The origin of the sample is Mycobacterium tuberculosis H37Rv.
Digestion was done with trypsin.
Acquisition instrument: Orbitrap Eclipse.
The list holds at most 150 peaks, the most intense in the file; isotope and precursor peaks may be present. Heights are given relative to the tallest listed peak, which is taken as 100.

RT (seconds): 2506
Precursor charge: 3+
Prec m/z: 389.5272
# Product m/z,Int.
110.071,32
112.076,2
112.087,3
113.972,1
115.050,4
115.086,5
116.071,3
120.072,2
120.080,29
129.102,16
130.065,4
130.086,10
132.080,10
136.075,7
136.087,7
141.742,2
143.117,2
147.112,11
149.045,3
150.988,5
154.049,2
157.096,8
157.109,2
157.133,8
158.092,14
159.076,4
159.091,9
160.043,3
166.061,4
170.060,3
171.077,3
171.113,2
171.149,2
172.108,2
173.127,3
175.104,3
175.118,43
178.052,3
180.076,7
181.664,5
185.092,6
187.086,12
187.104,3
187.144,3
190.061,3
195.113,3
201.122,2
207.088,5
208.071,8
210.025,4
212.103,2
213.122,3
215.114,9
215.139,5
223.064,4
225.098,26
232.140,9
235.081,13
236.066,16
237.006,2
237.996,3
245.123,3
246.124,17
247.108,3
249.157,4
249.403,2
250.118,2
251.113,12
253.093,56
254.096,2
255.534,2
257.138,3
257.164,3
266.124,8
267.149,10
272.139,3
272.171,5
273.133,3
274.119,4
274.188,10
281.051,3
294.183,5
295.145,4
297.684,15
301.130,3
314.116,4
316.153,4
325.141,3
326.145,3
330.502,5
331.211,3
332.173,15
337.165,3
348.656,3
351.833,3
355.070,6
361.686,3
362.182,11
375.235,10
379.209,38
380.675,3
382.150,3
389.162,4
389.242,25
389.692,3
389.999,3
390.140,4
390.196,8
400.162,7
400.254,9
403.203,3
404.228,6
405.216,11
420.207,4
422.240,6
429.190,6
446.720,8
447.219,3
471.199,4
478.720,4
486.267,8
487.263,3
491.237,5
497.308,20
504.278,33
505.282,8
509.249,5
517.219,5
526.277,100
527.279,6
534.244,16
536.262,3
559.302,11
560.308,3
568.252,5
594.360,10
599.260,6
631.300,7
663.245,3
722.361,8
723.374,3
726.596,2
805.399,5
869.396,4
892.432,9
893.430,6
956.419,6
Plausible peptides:
  LPSM[+15.9949]YHQFK	probable
Matched intensity: 18% | Backbone bonds with an ion: 8 of 8 | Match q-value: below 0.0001 | Protein match: Probable succinate dehydrogenase [iron-sulfur subunit] (Succinic dehydrogenase) (Rv0248c, O53670) | Organism: Mycobacterium tuberculosis | Measured neutral mass: 1165.560 Da
What each peak is: imm. H (110.071), imm. F (120.080), y1-H2O (129.102), y1-NH3 (130.086), imm. Y (136.075), y1 (147.112), y2 (294.183), y8³⁺ (351.833), y5²⁺ (361.686), y3-H2O (404.228), y3-NH3 (405.216), y3 (422.240), y7-CH4SO²⁺ (446.720), y7-CH4SO²⁺+i (447.219), y7²⁺ (478.720), y4 (559.302), y4+i (560.308), y5 (722.361), y6-CH4SO (805.399), y6 (869.396), y7-CH4SO (892.432), y7-CH4SO+i (893.430), y7 (956.419)